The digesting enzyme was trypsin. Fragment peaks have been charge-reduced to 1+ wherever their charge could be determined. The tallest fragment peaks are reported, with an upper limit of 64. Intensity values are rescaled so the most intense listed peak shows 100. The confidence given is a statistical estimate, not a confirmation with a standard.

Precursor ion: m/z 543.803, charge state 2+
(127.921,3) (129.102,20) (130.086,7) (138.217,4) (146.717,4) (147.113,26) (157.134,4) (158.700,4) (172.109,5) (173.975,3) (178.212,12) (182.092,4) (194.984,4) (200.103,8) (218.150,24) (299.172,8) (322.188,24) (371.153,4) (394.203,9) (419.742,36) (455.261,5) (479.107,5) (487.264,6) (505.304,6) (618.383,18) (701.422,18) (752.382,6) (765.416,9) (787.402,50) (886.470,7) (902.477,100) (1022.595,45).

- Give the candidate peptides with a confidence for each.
  LAHM[Oxidation]LSTVAK
How sure: 0.99
Alternative assignments: none in contention

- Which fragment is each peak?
  902.477 → y8
147.113 → y1
218.150 → y2
322.188 → b3
129.102 → y1-H2O
618.383 → y6
701.422 → y7-CH4SO
765.416 → y7
130.086 → y1-NH3
505.304 → y5
487.264 → y9^2
752.382 → b7-H2O
455.261 → y9-CH4SO^2
157.134 → a2

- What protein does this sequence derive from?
  Exportin-2 (LOC113494292, A0A7E5VJ98, Trichoplusia ni), residues 595 to 604.